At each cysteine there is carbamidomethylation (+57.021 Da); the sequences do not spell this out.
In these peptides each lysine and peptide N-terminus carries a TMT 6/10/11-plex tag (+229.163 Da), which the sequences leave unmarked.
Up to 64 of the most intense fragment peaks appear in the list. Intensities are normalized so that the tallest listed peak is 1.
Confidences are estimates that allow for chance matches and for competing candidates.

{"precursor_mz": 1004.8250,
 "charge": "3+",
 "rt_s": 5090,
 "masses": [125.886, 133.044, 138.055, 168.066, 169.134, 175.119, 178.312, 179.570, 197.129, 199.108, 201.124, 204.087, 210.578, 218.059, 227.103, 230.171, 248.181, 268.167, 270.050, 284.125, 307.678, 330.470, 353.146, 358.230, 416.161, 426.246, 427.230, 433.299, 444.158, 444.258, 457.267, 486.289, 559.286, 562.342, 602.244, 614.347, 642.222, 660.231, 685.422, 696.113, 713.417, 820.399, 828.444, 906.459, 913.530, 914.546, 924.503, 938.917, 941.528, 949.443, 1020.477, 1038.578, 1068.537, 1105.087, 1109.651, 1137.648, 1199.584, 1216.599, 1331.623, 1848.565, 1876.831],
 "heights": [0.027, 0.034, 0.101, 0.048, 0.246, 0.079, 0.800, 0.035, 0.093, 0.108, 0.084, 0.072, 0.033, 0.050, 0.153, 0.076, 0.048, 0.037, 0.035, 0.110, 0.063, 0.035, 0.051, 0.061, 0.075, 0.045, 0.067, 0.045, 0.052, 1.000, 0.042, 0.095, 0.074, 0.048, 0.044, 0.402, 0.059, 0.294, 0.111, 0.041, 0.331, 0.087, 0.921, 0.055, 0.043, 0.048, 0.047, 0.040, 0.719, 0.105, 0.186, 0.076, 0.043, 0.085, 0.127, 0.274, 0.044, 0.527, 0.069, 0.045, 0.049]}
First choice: GAQQVN(deam)LPVPEGCTDPVAENFDPTAR
P(correct): 99%
Chemical formula: C126[13C]4H203N34[15N]O45S | Precursor mass error: +1.1 ppm | Bond coverage: 16 of 25 | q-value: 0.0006 | Protein match: Ribulose bisphosphate carboxylase/oxygenase activase, chloroplastic (RCA, P10896) | Position in protein: 439-464 | Neutral mass: 3011.453 Da
Fragment assignments:
immonium C(cam) 133.044
PV-CO internal 169.134
y1 175.119
PV internal 197.129
PT internal 199.108
GC internal 218.059
PE internal 227.103
whole tag 230.171
PVA internal 268.167
PEG internal 284.125
b2 358.230
y4-H2O 426.246
y4-NH3 427.230
PEGC internal 444.158
y4 444.258
b3 486.289
y5 559.286
b4 614.347
PEGCTD internal 660.231
a5 685.422
b5 713.417
y7 820.399
b6 828.444
a7 913.530
b7-NH3 924.503
b7 941.528
y8 949.443
y9 1020.477
b8 1038.578
a9 1109.651
b9 1137.648
y11 1216.599
y12 1331.623

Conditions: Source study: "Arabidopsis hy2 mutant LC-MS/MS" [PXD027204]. The sample under study is from Arabidopsis thaliana. The sample: strain: Col-4; material: seedlings; genotype: wild type; medium: half-strength Murashige and Skoog, 1% sucrose, agar; fraction: 5. Protease used: trypsin. MS/MS on Orbitrap Fusion Lumos, fragmentation by HCD.